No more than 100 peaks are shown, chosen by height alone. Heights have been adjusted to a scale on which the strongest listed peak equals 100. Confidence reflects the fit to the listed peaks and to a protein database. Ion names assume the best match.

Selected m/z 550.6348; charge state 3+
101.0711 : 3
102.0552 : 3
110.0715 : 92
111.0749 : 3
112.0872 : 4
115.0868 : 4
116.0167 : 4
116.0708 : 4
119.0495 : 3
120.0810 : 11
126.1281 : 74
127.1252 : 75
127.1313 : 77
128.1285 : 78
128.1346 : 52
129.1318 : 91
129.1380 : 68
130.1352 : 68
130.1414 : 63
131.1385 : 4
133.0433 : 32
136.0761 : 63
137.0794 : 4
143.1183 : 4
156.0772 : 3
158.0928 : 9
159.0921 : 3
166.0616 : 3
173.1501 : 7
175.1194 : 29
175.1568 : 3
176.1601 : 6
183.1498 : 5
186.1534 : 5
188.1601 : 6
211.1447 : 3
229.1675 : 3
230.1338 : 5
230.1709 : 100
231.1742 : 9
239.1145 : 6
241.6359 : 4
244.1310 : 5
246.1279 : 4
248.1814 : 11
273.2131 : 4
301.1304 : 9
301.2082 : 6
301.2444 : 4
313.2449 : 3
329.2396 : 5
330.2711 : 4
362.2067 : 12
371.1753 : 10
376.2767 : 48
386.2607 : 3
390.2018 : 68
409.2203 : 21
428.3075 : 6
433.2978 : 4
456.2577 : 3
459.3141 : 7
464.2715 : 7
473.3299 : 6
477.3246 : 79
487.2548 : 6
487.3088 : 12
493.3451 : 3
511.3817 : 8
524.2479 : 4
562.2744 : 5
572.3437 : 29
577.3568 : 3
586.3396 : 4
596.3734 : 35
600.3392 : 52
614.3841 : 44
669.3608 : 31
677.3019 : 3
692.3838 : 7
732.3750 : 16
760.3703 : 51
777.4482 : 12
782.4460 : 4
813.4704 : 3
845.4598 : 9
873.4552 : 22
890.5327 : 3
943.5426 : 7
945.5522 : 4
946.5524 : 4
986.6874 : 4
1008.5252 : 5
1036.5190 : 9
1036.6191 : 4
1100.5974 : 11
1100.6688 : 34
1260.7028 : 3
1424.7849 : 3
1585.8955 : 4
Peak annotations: {"376.2767": "y1 +K[TMT6plex]", "477.3246": "y2 +T", "614.3841": "y3 +H", "777.4482": "y4 +Y", "890.5327": "y5 +L", "1260.7028": "y8 +PLC[Carbamidomethyl]", "390.2018": "b1 +[TMT6plex]-C[Carbamidomethyl]", "487.2548": "b2 +P", "600.3392": "b3 +L", "760.3703": "b4 +C[Carbamidomethyl]", "873.4552": "b5 +L", "1036.5190": "b6 +Y", "459.3141": "y2-H2O", "596.3734": "y3-H2O", "362.2067": "a1", "572.3437": "a3", "732.3750": "a4", "845.4598": "a5", "1008.5252": "a6", "183.1498": "PL-CO internal", "211.1447": "PL internal", "239.1145": "HT internal", "301.1304": "YH internal", "371.1753": "PLC[Carbamidomethyl] internal", "110.0715": "H immonium", "133.0433": "C(cam) immonium", "136.0761": "Y immonium", "230.1709": "tag ion", "126.1281": "tag reporter", "127.1252": "tag reporter", "127.1313": "tag reporter", "128.1285": "tag reporter", "128.1346": "tag reporter", "129.1318": "tag reporter", "129.1380": "tag reporter", "130.1352": "tag reporter", "130.1414": "tag reporter", "131.1385": "tag reporter", "111.0749": "H immonium isotope", "137.0794": "Y immonium isotope", "231.1742": "tag ion isotope"}
Sequences that fit:
- [TMT6plex]-C[Carbamidomethyl]PLC[Carbamidomethyl]LYHTK[TMT6plex] - 0.99
PTMs: a TMT 6/10/11-plex tag on the N-terminus, carbamidomethylation on C1, carbamidomethylation on C4 and a TMT 6/10/11-plex tag on K9
Chemical formula: C68[13C]8H122N16[15N]2O18S2
Matched intensity: 80%
Taxon: Homo sapiens

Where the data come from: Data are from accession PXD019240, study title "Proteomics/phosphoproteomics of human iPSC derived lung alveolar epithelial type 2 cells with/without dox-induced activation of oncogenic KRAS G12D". Species: Homo sapiens. Experimental condition: strain: iPSC line with NKX2-1 GFP and SFTPC tdTomato reporters; material: iPSC-derived alveolar epithelial type 2 cells; genotype: doxycycline-inducible KRAS G12D in AAVS1; extract: whole proteome; tmt mix: doxycycline vs vehicle. The digestion used trypsin. Instrument: Q Exactive HF-X. Multiply charged fragments may be listed at their singly charged m/z, since the data were charge-deconvoluted.